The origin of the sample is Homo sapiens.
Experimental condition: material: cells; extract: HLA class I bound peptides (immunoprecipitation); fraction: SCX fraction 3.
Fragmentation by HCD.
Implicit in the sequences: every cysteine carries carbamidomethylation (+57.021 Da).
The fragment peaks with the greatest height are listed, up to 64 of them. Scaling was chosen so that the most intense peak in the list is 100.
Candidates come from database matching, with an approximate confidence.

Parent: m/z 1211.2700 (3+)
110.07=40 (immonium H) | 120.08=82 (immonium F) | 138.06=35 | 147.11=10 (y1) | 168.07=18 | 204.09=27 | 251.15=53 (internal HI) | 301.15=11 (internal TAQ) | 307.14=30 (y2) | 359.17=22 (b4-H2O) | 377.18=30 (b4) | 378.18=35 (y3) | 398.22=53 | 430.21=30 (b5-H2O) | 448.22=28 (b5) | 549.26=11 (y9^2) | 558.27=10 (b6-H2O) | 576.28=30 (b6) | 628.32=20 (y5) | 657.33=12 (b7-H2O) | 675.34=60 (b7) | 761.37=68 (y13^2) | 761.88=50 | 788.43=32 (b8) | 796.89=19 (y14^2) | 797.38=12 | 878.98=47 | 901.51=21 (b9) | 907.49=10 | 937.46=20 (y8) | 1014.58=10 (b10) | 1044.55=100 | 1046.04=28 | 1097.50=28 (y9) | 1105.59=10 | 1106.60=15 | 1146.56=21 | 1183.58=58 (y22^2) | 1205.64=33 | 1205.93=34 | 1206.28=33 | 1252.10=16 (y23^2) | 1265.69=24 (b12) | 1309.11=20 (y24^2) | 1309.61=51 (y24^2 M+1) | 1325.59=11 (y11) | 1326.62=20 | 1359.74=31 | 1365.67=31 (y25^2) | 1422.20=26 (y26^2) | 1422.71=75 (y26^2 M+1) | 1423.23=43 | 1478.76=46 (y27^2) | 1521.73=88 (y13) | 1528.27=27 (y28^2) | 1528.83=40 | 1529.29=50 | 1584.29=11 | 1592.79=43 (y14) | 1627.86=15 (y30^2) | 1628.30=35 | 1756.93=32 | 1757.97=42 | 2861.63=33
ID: AGFTAQVIILNHPGQISAGYAPVLDCHTAHIACK selected as M+1
Conf.: 90%
Calculated mass: 3629.8235 Da
Backbone bonds with an ion: 18 of 33
Protein match: Elongation factor 1-alpha 1 (EEF1A1, P68104)
Location: 338-371
Species: Homo sapiens
Measured neutral mass: 3630.788 Da (M+1 peak)
Residues the ladder does not order: A1-T4, P13-Y20, P22-V23, L24-D25, H27-A29, H30-I31